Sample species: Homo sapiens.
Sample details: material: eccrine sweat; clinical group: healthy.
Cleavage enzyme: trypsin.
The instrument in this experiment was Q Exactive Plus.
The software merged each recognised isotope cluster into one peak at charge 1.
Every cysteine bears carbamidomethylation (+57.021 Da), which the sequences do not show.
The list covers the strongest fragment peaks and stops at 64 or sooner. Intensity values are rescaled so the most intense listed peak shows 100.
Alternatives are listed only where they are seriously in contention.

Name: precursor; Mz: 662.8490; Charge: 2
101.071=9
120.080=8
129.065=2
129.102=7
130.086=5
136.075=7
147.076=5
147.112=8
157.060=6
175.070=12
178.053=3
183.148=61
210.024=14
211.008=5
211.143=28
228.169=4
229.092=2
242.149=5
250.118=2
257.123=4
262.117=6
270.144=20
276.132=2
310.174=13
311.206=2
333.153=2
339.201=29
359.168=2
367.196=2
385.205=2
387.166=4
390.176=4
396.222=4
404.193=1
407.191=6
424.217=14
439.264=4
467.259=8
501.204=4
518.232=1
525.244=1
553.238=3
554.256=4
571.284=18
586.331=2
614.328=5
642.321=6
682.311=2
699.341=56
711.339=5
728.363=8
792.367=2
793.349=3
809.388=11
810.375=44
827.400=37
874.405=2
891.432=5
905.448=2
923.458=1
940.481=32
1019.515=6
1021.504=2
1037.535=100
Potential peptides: {"SSIPLQGAFNYK": "99%"}
PTMs: none
Theoretical neutral mass: 1323.6823 Da
Intensity explained: 85%
Source protein: Prolactin-inducible protein (PIP, P12273)
Residues: 74-85
Protein's organism: Homo sapiens
Peptide ends: one end was not made by the enzyme
Order not fixed by the main ion series: none
Annotated peaks: 101.071 (Q immonium); 120.080 (F immonium); 129.065 (int GA); 129.102 (y1-H2O); 130.086 (y1-NH3); 136.075 (Y immonium); 147.076 (a2); 147.112 (y1); 157.060 (b2-H2O); 175.070 (b2); 183.148 (int IP-CO); 211.143 (int IP); 242.149 (int LQ); 257.123 (int QGA); 262.117 (int FN); 270.144 (b3-H2O); 276.132 (int GAF); 310.174 (y2); 333.153 (int AFN); 339.201 (int PLQ); 367.196 (b4-H2O); 385.205 (b4); 390.176 (int GAFN); 396.222 (int PLQG); 404.193 (int QGAF); 407.191 (y3-NH3); 424.217 (y3); 467.259 (int PLQGA); 554.256 (y4-NH3); 571.284 (y4); 614.328 (int PLQGAF); 642.321 (y5); 682.311 (y6-NH3); 699.341 (y6); 810.375 (y7-NH3); 827.400 (y7); 923.458 (y8-NH3); 940.481 (y8); 1037.535 (y9)